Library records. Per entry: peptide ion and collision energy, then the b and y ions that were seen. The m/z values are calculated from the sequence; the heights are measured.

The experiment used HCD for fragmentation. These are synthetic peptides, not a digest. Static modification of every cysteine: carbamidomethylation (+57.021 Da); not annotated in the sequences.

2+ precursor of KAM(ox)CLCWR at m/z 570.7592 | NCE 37
175.119, 45.2 y1; 200.139, 16.7 b2; 347.175, 4.8 b3; 361.198, 23.8 y2; 397.675, 4.8 y5^2
471.193, 2.4 y6^2; 507.205, 4.8 b4; 521.229, 54.8 y3; 620.289, 2.4 b5; 634.313, 52.4 y4
780.320, 4.8 b6; 794.344, 100.0 y5; 941.379, 23.8 y6; 1012.416, 33.3 y7

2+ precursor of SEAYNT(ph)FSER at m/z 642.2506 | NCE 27
175.119, 13.0 y1; 217.082, 100.0 b2; 288.119, 72.0 b3; 304.162, 9.0 y2; 391.194, 34.0 y3
417.163, 4.0 y6^2; 451.182, 9.0 b4; 498.695, 20.0 y7^2; 534.213, 39.0 y8^2; 538.262, 25.0 y4
565.225, 5.0 b5; 719.276, 9.0 y5; 833.319, 51.0 y6; 996.382, 42.0 y7; 1067.419, 72.0 y8

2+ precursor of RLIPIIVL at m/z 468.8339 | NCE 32
132.102, 10.0 y1; 231.170, 20.0 y2; 240.668, 5.0 b4^2; 383.277, 13.0 b3; 480.329, 1.0 b4
593.413, 79.0 b5; 706.497, 100.0 b6; 805.566, 13.0 b7